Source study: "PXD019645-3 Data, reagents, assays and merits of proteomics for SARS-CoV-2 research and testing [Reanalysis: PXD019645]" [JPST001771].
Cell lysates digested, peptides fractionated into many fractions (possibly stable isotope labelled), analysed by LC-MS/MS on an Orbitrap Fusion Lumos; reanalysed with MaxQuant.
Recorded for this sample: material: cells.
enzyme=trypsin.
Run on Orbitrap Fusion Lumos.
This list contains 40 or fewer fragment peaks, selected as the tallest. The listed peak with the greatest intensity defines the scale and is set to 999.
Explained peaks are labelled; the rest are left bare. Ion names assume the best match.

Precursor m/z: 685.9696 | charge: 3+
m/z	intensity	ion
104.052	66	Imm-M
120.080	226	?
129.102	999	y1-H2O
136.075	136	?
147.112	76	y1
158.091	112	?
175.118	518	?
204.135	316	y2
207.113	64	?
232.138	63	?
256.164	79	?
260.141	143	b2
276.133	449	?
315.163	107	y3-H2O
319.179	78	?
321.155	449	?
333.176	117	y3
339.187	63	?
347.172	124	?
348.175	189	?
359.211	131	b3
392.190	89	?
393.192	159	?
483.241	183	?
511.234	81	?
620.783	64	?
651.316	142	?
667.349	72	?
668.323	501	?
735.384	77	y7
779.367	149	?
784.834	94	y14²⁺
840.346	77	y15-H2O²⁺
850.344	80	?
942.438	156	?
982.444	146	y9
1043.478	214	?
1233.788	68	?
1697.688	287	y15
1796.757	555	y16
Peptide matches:
- MKVEGMTC[+57.0215]HSC[+57.0215]TSTIEGK	90%
Elemental formula: C81H138N24O30S4
Monoisotopic mass: 2054.8894 Da
Precursor mass error: -1.2 ppm
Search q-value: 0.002
Precursor neutral mass: 2054.887 Da
Stretches of unproven order: M1-K2, G5-H9, S10-C11, T12-I15